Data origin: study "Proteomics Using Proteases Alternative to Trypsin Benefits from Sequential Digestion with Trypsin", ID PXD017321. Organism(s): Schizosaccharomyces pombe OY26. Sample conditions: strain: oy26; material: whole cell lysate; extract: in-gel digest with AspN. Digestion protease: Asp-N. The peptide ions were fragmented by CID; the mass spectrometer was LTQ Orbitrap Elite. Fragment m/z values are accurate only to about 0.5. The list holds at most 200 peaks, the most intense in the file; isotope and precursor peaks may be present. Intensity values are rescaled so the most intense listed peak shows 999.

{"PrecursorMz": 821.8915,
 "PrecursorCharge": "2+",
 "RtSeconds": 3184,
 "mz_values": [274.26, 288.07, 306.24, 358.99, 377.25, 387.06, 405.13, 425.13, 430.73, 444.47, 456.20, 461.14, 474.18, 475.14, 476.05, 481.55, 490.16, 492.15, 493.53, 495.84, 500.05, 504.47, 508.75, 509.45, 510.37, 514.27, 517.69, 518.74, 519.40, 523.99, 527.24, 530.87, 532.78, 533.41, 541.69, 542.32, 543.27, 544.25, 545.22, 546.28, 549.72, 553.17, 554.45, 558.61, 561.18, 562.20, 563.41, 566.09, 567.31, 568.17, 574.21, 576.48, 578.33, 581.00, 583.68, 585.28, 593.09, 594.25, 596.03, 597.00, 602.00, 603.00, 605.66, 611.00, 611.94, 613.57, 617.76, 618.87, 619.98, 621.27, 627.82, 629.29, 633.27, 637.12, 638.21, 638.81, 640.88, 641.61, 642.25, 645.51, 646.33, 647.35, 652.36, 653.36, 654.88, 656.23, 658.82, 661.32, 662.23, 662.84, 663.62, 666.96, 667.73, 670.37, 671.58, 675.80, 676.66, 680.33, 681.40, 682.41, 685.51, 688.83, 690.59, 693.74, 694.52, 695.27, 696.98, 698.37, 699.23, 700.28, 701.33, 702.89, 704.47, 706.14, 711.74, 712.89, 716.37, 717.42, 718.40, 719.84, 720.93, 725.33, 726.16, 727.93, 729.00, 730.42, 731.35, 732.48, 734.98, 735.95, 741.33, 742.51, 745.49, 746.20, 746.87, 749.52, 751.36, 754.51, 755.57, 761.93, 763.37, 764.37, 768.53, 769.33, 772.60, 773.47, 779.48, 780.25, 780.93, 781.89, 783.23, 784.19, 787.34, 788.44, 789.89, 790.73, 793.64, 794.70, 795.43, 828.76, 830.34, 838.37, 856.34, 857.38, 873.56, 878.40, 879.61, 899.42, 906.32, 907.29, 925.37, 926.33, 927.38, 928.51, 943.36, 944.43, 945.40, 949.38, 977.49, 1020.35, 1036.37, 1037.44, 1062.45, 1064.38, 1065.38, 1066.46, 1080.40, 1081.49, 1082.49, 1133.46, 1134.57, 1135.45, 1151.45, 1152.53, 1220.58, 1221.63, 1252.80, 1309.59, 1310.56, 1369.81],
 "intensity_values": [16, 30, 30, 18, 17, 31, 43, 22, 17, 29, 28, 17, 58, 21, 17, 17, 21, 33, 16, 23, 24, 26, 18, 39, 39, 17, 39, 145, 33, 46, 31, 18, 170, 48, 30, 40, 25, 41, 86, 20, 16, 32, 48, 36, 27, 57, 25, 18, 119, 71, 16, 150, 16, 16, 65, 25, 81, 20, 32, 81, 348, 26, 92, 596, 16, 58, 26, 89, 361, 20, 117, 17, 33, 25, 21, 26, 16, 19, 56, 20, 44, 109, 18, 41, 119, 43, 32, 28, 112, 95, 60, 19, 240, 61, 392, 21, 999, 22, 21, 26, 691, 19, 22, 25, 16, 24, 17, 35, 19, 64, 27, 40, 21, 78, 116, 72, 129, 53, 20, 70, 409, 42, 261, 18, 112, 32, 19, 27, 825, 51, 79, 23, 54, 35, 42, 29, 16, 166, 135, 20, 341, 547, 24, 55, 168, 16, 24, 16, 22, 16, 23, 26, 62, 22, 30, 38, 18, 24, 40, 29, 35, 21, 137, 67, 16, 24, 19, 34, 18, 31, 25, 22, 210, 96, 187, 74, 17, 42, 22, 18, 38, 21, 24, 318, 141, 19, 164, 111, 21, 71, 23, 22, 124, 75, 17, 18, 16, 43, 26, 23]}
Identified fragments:
  405.13 y4
  532.78 b10^2
  545.22 b6-H2O
  546.28 b6-H2O 13C
  561.18 y6-H2O
  567.31 y11-H2O^2 or b11-H2O^2
  576.48 y11^2 or b11^2
  619.98 b12^2
  685.51 b13^2
  700.28 b7
  701.33 b7 13C
  716.37 y7
  717.42 y7 13C
  729.00 y14^2
  734.98 b14^2
  763.37 b15^2
  764.37 y15^2
  769.33 y8-H2O
  787.34 y8
  788.44 y8 13C
  838.37 b8-H2O
  856.34 b8
  857.38 b8 13C
  925.37 y9-H2O
  927.38 b9
  928.51 b9 13C
  943.36 y9
  944.43 y9 13C
  1062.45 y10-H2O
  1064.38 b10
  1065.38 b10 13C
  1080.40 y10
  1081.49 y10 13C
  1151.45 y11 or b11
  1309.59 y13
  1310.56 y13 13C
Possible sequences:
  DAFGTAHRAHSSMVGV (confidence 99%)
Chemical formula: C69H107N23O22S; Monoisotopic mass: 1641.7682 Da; Share of listed intensity explained: 38%; Organism: Schizosaccharomyces pombe